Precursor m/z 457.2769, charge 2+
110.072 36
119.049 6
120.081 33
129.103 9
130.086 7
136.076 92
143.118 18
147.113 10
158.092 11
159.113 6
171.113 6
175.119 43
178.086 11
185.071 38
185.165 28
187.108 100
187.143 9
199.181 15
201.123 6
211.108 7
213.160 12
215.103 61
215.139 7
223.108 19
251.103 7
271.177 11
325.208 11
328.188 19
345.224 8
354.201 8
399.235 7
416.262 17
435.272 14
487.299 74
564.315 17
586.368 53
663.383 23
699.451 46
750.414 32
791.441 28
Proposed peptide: DVLVAAGLR - 99%
Precursor mass error: -0.0 ppm
Intensity explained: 53%
Bond coverage: 6 of 8
Assignments: VA-CO internal = 143.118; y1-NH3 = 158.092; VA internal = 171.113; y1 = 175.119; VL-CO internal = 185.165; a2 = 187.108; VL internal = 213.160; b2 = 215.103; y2-NH3 = 271.177; b3 = 328.188; y3 = 345.224; y4-NH3 = 399.235; y4 = 416.262; y5 = 487.299; y6 = 586.368; y7 = 699.451

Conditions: Species in the dataset: Spodoptera frugiperda and Trichoplusia ni. Sample details: strain: Sf21; material: cells; extract: tryptic peptides, high pH reversed-phase prefractionated; method: MaxQuant Andromeda peak list, HCD FTMS. Protease for the digest: trypsin. Note that fragments of known charge are reported as if singly charged.